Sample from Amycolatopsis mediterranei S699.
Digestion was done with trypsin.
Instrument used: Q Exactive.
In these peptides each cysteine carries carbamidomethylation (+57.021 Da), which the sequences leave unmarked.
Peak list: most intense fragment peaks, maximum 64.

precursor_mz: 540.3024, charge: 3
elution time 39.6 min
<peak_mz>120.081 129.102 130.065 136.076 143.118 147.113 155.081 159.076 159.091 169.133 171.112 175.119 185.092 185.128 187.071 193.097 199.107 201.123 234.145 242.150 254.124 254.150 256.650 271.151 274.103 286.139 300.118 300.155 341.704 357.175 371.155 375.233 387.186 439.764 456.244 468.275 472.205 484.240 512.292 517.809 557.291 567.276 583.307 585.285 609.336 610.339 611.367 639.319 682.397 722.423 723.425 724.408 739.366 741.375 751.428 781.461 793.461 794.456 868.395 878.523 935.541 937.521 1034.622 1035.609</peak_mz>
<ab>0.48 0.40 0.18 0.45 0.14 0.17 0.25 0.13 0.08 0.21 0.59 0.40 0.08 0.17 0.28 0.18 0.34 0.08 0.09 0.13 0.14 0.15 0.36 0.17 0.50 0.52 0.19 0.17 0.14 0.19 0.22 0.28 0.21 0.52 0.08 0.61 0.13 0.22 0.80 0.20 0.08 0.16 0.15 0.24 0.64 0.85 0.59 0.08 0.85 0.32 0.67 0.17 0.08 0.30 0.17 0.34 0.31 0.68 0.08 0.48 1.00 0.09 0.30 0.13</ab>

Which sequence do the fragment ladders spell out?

Precursor m/z 540.3024 at 3+ works out to 1617.885 Da neutral mass.

In the y series, reading runs from the C-terminus and begins at water plus a proton (19.018):
y1 175.119: +156.101 = R
y3 375.233: +200.114 = a gap that fits L/I + S, or T + V (order open)
y4 512.292: +137.059 = H
y5 611.367: +99.075 = V
y6 682.397: +71.030 = A
y7 781.461: +99.064 = V
y8 878.523: +97.062 = P
y9 935.541: +57.018 = G
y10 1034.622: +99.081 = V
Delta mass, final y ion to intact peptide (MH+): 584.27 = an unresolved gap

b fragments, read from the N-terminus, starting with one proton (1.007):
b2 199.107: +198.100 = a gap that fits P + T (order open)
b3 286.139: +87.032 = S
b 472.205: +186.066 = a gap that fits W, or A + D, or E + G (order open)
b 585.285: +113.080 = L/I
b 741.375: +156.090 = a gap that fits R, or G + V (order open)

So far the sequence reads <gap 198.100>S<gap 186.066>LVGPVAVH<gap 200.114>R, with masses in place of the unread parts. Mass does not tell L from I, so L stands for either.

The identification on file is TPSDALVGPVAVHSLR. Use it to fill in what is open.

TP accounts for the 198.100 gap (calc. 198.100).
DA accounts for the 186.066 gap (calc. 186.064).
SL accounts for the 200.114 gap (calc. 200.116).
Total: 1617.884 Da calculated, 1617.885 Da from the precursor.

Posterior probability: 99%
Peak annotations: 155.081 [internal-GP], 159.076 [internal-DA-CO], 171.112 [a2], 175.119 [y1], 185.092 [internal-PS], 185.128 [internal-AL], 187.071 [internal-DA], 199.107 [b2], 201.123 [internal-SL], 254.150 [internal-VGP], 256.650 [y4^2], 274.103 [internal-SDA], 286.139 [b3], 300.118 [internal-PSD], 300.155 [internal-DAL], 341.704 [y6^2], 371.155 [internal-PSDA], 375.233 [y3], 387.186 [internal-SDAL], 439.764 [y8^2], 468.275 [y9^2], 472.205 [b5], 484.240 [internal-PSDAL], 512.292 [y4], 517.809 [y10^2], 557.291 [a6], 567.276 [b6-H2O], 583.307 [internal-PSDALV], 585.285 [b6], 611.367 [y5], 682.397 [y6], 741.375 [b8], 781.461 [y7], 878.523 [y8], 935.541 [y9], 1034.622 [y10]